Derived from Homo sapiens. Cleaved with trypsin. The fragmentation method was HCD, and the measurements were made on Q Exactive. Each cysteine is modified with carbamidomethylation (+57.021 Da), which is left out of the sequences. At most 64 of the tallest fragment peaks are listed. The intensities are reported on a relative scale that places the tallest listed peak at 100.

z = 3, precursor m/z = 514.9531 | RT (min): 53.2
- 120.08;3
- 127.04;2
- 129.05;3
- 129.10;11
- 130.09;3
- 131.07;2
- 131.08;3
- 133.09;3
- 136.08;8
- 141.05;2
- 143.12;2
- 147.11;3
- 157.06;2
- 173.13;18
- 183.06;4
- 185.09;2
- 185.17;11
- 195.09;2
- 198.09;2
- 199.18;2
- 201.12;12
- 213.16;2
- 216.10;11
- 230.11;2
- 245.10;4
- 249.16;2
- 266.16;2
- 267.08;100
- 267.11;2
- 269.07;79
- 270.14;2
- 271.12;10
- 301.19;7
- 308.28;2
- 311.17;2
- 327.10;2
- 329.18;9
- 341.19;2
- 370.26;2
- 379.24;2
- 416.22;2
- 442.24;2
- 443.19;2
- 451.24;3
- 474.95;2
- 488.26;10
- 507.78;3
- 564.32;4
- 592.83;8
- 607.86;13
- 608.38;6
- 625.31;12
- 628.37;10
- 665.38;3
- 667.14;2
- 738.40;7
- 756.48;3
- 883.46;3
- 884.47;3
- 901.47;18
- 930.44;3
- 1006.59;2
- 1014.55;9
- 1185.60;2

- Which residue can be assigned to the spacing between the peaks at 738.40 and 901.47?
  Delta = 163.07; match: tyrosine (Y) (residue mass 163.06).

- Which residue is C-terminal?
  K, lysine.

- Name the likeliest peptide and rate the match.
  LSSAGLIYLHFGHK
Confidence: 0.99

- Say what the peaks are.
  Imm-F	120.08
y1-H2O	129.10
y1-NH3	130.09
Imm-Y	136.08
y1	147.11
a2	173.13
SAG-H2O internal	198.09
b2	201.12
SAG internal	216.10
y2-H2O	266.16
b3-H2O	270.14
SAGL internal	329.18
y3	341.19
b5	416.22
y7(2+)	451.24
y4	488.26
y8(2+)	507.78
y9(2+)	564.32
y10(2+)	592.83
y5	625.31
y6	738.40
y7	901.47
y8	1014.55

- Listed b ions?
  b2 and b5.